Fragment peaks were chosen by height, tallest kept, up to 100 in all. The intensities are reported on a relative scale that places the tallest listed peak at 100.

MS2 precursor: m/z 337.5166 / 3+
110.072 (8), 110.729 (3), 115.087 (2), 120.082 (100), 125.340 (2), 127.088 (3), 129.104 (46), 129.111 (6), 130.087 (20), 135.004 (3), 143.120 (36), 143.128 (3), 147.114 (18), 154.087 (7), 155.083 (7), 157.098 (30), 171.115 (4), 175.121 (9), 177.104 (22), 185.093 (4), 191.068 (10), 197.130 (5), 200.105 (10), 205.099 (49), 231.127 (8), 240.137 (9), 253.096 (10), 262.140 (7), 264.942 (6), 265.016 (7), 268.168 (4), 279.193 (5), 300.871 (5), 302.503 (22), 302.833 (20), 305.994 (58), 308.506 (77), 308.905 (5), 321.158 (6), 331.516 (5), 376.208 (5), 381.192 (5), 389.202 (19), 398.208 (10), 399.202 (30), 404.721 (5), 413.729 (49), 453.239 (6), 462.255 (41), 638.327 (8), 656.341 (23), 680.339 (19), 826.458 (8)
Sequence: SPGIEKHDK (99%)
PTMs: none
Monoisotopic mass: 1009.5193 Da
Precursor mass error: +8.6 ppm
Observed mass: 1009.528 Da
Identified fragments:
147.114: y1
262.140: y2
399.202: y3
200.105: y3(2+)
656.341: y5
826.458: y7
413.729: y7(2+)
462.255: y8(2+)
308.506: y8(3+)
185.093: b2
129.104: y1-18
130.087: y1-17
381.192: y3-18
638.327: y5-18
376.208: y6-18(2+)
404.721: y7-18(2+)
157.098: a2
331.516: precursor-18(3+)
268.168: internal PGI
110.072: immonium H

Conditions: Species sampled: Homo sapiens. Note that fragmentation was by HCD.